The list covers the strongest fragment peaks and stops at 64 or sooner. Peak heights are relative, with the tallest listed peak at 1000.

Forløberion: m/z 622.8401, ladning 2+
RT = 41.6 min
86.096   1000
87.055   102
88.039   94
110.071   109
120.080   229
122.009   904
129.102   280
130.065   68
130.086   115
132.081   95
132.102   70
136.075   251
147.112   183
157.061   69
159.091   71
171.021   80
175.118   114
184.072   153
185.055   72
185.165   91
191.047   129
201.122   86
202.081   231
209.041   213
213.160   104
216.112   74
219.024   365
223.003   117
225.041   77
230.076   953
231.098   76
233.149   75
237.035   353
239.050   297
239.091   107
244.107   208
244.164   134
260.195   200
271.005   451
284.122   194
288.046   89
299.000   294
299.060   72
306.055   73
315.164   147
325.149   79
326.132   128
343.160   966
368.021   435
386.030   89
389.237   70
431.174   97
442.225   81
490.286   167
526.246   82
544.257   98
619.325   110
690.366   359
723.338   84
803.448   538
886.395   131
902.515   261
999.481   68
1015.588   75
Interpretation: NDLVIAETELK (99%)
Elemental formula: C54H93N13O20
Monoisotopic mass: 1243.6660 Da
Precursor error: -0.3 ppm
Explained intensity: 49%
Backbone bonds with an ion: 9 of 10
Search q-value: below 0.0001
Stretches of unproven order: N1-D2
Peaks accounted for: 86.096 = L/I immonium, 87.055 = a1, 88.039 = D immonium, 129.102 = y1-H2O, 130.086 = y1-NH3, 147.112 = y1, 185.165 = int LV-CO, 202.081 = a2, 213.160 = int LV, 230.076 = b2, 231.098 = int ET, 260.195 = y2, 315.164 = a3, 325.149 = b3-H2O, 326.132 = b3-NH3, 343.160 = b3, 389.237 = y3, 431.174 = int AETE, 442.225 = b4, 490.286 = y4, 619.325 = y5, 690.366 = y6, 803.448 = y7, 902.515 = y8, 1015.588 = y9

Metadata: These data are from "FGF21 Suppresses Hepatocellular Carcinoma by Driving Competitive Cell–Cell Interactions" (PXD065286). Sample source (organism): Canis lupus familiaris. Experimental condition: strain: MDCK; material: cells; genotype: FLAG-tagged ASK1 stable expression with tetracycline-inducible Scrib shRNA; extract: biotin switch, anti-FLAG immunoprecipitation of ASK1, trypsin digest. Digested with trypsin. Instrument: Q Exactive.